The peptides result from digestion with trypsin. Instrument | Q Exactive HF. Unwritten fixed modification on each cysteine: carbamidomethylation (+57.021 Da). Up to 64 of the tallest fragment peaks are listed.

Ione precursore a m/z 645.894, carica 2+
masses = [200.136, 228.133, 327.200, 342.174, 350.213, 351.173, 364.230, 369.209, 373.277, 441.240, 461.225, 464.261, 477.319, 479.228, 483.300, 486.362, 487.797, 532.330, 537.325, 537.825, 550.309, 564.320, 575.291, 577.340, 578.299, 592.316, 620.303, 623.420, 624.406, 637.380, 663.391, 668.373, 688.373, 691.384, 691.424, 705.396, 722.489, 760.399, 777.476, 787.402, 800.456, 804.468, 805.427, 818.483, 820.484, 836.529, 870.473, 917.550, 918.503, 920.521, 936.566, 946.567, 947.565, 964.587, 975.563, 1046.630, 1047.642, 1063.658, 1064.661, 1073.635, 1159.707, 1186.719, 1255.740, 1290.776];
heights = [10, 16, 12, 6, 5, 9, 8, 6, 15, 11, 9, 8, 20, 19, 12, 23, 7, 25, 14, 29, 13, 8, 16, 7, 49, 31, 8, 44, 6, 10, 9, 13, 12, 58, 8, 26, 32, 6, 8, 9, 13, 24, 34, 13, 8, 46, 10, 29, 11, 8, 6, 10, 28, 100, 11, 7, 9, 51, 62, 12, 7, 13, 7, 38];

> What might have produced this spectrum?
NIVQNVHILLK
Match probability: 99%

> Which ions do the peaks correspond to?
373.277: y3 +LLK, 486.362: y4 +I, 623.420: y5 +H, 722.489: y6 +V, 836.529: y7 +N, 964.587: y8 +Q, 1063.658: y9 +V, 532.330: y9++, 228.133: b2 +NI, 327.200: b3 +V, 668.373: b6 +QNV, 805.427: b7 +H, 918.503: b8 +I, 947.565: y8-NH3, 1046.630: y9-NH3, 1159.707: y10-NH3, 200.136: a2, 637.380: precursor-NH3++, 1290.776: precursor, 342.174: internal VQN, 351.173: internal NVH, 364.230: internal HIL, 441.240: internal VQNV, 464.261: internal NVHI, 477.319: internal HILL, 1047.642: y9-NH3 13C, 1064.661: y9 13C

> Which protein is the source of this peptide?
Laminin subunit alpha-3 (Lama3, Q61789), residues 1936 to 1946.

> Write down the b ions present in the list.
b2, b3, b6, b7 and b8.